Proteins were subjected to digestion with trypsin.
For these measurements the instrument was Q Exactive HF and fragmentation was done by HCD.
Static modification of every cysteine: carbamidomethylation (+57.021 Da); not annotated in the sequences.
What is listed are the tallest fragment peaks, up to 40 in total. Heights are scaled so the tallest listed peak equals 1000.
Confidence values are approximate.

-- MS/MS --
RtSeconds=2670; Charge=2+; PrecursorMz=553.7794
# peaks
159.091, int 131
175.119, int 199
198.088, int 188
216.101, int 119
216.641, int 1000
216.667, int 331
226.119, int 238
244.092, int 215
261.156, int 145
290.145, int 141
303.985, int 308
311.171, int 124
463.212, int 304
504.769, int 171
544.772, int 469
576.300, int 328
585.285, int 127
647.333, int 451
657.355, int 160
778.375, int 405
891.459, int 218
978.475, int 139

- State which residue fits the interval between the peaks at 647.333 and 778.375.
  The spacing of 131.042 matches methionine (M), whose residue mass is 131.040.

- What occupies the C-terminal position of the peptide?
  That is lysine (K).

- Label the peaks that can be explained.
  198.088 b2-H2O
216.101 b2
261.156 y3
311.171 b3-H2O
463.212 y5
544.772 parent-H2O++
576.300 y6
647.333 y7
778.375 y8
891.459 y9
978.475 y10

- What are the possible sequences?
    QSIMALSDGGK (prob. 99%)

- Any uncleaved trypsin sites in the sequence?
  Missed cleavages: none.